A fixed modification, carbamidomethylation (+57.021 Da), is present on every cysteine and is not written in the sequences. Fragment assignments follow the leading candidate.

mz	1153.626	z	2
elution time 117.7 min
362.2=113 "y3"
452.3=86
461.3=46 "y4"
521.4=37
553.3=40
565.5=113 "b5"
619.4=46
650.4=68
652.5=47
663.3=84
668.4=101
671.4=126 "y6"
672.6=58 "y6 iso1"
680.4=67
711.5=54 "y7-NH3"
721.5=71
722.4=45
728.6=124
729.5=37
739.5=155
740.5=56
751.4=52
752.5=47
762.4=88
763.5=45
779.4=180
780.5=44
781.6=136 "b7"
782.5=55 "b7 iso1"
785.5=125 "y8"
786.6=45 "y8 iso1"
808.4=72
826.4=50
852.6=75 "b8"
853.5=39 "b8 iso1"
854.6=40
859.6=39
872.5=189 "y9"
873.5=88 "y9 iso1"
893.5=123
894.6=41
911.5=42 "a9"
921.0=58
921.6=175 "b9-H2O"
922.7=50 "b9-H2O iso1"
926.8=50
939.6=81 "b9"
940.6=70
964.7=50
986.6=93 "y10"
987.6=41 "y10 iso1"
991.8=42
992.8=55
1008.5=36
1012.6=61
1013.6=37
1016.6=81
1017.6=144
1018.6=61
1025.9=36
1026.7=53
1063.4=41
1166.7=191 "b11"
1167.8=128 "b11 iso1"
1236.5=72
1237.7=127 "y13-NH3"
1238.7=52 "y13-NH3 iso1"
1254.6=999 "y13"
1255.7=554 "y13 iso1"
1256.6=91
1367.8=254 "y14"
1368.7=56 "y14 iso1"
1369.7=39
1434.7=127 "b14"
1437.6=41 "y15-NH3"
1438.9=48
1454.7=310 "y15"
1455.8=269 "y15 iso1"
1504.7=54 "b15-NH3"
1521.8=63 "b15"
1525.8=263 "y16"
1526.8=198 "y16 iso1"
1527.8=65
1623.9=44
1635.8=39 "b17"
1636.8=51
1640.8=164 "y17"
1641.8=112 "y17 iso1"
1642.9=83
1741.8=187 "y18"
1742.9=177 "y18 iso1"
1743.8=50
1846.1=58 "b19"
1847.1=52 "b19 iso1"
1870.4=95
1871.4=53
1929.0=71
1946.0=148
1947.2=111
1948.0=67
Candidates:
1) IPLLQTDASINPGNSGGPLVNTK [moderate, 70%]
2) IPLIQTDASINPGNSGGPLVNTK [very low, 30%]
The I/L forms fit the peaks equally well.
Measured neutral mass: 2305.237 Da

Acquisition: Cleavage enzyme: trypsin. Precursors were fragmented using CID. Fragment masses are of low resolution, good to about 0.5 m/z.